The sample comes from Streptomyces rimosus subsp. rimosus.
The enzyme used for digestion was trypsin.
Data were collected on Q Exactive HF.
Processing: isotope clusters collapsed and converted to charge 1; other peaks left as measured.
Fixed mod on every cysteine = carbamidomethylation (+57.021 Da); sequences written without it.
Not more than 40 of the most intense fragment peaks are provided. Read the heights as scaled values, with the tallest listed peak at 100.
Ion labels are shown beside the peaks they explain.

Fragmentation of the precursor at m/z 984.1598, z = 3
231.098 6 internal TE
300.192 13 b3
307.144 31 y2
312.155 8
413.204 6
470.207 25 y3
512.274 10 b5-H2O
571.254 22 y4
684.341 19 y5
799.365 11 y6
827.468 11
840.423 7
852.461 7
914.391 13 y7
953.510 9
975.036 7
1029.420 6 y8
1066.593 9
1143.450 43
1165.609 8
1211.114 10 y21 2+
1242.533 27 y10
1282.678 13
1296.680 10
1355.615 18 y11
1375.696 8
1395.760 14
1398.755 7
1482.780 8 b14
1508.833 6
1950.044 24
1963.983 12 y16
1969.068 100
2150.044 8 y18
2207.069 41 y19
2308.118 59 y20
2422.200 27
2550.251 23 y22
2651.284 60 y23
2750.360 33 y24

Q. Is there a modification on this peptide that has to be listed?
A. No, none to report.

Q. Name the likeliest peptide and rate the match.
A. TVVTELTGADRPELILVNDDDLTYCK
How sure: 99%

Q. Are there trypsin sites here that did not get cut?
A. Missed sites: 0.